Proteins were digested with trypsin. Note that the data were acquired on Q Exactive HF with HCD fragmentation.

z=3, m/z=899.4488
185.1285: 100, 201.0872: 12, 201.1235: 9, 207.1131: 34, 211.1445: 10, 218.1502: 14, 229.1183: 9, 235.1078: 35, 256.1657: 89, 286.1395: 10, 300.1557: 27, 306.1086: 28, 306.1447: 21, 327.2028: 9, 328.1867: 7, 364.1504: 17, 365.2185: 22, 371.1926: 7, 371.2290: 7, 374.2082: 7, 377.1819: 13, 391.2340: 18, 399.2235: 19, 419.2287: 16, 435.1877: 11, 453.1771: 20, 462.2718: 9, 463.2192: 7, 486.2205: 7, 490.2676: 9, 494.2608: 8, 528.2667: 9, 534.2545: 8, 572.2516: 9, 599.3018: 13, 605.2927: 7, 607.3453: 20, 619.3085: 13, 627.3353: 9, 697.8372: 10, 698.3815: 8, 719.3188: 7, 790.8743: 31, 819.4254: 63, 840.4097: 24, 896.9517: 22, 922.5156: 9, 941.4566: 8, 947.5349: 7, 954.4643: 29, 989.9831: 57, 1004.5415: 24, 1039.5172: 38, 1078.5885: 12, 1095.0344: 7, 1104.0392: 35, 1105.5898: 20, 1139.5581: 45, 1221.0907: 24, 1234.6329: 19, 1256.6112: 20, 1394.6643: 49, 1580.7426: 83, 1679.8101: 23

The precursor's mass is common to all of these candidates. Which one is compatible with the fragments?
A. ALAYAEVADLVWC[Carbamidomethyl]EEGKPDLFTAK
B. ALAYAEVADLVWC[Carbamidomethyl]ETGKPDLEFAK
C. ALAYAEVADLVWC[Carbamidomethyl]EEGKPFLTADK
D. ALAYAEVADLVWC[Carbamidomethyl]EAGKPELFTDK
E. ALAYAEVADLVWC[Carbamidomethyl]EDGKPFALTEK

B, peptide ALAYAEVADLVWC[Carbamidomethyl]ETGKPDLEFAK.

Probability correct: 0.99
Ions assigned:
y2+ 218.1502
y3+ 365.2185
y4+ 494.2608
y5+ 607.3453
y7+ 819.4254
y9+ 1004.5415
y10+ 1105.5898
y11+ 1234.6329
y12+ 1394.6643
y12++ 697.8372
y13+ 1580.7426
y13++ 790.8743
y14+ 1679.8101
y14++ 840.4097
y15++ 896.9517
y16++ 954.4643
y17++ 989.9831
y18++ 1039.5172
y19++ 1104.0392
y20++ 1139.5581
y21++ 1221.0907
y22++ 1256.6112
b2+ 185.1285
b3+ 256.1657
b4+ 419.2287
b5+ 490.2676
b6+ 619.3085
y2-NH3+ 201.1235
y19-H2O++ 1095.0344
a4+ 391.2340
a5+ 462.2718
internal AE 201.0872
internal AY-CO 207.1131
internal EV 229.1183
internal AY 235.1078
internal VAD 286.1395
internal AEV 300.1557
internal AYA 306.1447
internal DLV 328.1867
internal YAE 364.1504
internal AEVA 371.1926
internal VADL 399.2235
internal AYAE 435.1877
internal YAEV 463.2192